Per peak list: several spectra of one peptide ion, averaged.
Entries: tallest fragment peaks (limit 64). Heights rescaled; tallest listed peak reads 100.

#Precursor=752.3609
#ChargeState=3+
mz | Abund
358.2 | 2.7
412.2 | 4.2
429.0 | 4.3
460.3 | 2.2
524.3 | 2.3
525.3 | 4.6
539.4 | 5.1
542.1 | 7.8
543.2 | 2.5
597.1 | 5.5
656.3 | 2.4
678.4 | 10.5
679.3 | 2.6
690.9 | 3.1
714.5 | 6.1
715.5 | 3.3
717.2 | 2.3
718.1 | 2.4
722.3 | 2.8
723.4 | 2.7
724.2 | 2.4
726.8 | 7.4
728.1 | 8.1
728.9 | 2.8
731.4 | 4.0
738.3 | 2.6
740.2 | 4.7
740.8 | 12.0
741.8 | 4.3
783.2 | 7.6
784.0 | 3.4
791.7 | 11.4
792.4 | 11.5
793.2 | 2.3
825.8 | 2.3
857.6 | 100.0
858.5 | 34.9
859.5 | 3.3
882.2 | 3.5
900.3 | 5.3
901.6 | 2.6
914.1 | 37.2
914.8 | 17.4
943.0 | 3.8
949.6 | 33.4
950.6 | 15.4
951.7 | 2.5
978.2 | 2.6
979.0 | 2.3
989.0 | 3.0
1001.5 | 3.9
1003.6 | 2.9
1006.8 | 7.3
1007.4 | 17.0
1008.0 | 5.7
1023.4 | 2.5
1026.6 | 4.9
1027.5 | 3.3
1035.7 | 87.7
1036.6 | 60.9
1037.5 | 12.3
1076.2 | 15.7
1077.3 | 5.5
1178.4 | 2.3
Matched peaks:
y10(2+) 539.4
y12(2+) 678.4
y13(2+) 728.1
y14(2+) 791.7
y15(2+) 857.6
y16(2+) 914.1
y17(2+) 949.6
y18(2+) 1007.4
y19(2+) 1035.7
b5 429.0
b6 542.1
b9 900.3
b11 1178.4
b6+i 543.2
Matches: {"NAGDAIMQVYDGTKPM(+15.99)DVVSK": 0.99}
Mods: oxidation on M16
Chemical formula: C95H155N25O34S2
Bond coverage: 9 of 20
Taxon: Escherichia coli

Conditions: Sampled organism(s): Escherichia coli. Fragmentation type: CID. The fragment scans are low resolution (about ±0.5 m/z).